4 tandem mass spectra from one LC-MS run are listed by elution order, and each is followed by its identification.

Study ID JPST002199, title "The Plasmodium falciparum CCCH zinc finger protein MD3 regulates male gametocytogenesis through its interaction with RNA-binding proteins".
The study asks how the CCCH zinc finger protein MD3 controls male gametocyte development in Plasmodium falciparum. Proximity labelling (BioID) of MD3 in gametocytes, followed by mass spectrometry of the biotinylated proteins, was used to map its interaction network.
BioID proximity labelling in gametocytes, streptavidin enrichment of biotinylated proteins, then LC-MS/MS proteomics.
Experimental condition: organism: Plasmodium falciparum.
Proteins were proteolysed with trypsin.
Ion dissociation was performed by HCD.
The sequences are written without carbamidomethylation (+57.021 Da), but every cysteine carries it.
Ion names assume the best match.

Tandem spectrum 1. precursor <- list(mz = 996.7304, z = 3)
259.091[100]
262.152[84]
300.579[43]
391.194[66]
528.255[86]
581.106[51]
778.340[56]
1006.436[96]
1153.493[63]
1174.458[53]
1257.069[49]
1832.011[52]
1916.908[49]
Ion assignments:
259.091 → b(2)
262.152 → y(2)
391.194 → y(3)
528.255 → y(4)
778.340 → y(6)
1006.436 → y(8)
1153.493 → y(9)
First choice: EEMSNNNNNNNSSSNGGAFNNSYHESR (confidence 0.90)
Elemental formula: C115H170N42O51S; Error: -0.9 ppm; Intensity explained: 65%; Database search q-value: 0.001

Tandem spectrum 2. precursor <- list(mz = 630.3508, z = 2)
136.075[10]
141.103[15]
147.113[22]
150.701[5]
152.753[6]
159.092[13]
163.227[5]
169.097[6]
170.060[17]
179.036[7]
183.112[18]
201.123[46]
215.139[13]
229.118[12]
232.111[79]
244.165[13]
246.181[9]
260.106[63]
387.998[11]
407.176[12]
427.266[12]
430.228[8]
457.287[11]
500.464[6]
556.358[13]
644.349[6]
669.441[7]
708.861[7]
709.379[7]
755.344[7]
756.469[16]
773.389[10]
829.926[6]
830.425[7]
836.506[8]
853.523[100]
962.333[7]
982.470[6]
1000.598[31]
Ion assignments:
147.113 → y(1)
183.112 → internal SI-18
201.123 → internal SI
232.111 → a(2)
244.165 → y(2)
260.106 → b(2)
407.176 → b(3)
427.266 → y(8)(2+)
457.287 → y(4)
556.358 → y(5)
669.441 → y(6)
756.469 → y(7)
836.506 → y(8)-17
853.523 → y(8)
1000.598 → y(9)
First choice: CVFPSIVGRPK (confidence 0.99)
Elemental formula: C57H94N16O14S; Error: +1.1 ppm; Intensity explained: 69%; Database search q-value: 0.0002

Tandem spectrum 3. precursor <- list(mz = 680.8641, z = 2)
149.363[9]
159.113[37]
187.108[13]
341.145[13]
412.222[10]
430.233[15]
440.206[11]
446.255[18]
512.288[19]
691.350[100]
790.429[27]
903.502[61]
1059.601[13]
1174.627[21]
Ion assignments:
159.113 → a(2)
187.108 → b(2)
341.145 → b(4)-18
440.206 → b(5)-18
691.350 → y(7)
790.429 → y(8)
903.502 → y(9)
1059.601 → y(11)
1174.627 → y(12)
First choice: SVDGVLVPGGFGTR (confidence 0.90)
Elemental formula: C60H97N17O19; Error: -0.7 ppm; Intensity explained: 81%; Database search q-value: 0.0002

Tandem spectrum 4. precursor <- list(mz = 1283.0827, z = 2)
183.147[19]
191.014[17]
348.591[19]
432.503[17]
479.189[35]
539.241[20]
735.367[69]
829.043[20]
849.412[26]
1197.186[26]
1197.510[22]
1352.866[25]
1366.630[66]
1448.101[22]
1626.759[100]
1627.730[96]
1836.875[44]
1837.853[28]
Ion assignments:
479.189 → b(4)
539.241 → y(4)
735.367 → y(6)
849.412 → y(7)
1366.630 → y(11)
1626.759 → y(13)
1836.875 → y(15)
First choice: YNSNYSPIPYPEQYNPVDYNK (confidence 0.90)
Elemental formula: C118H161N27O38; Error: +0.5 ppm; Intensity explained: 53%; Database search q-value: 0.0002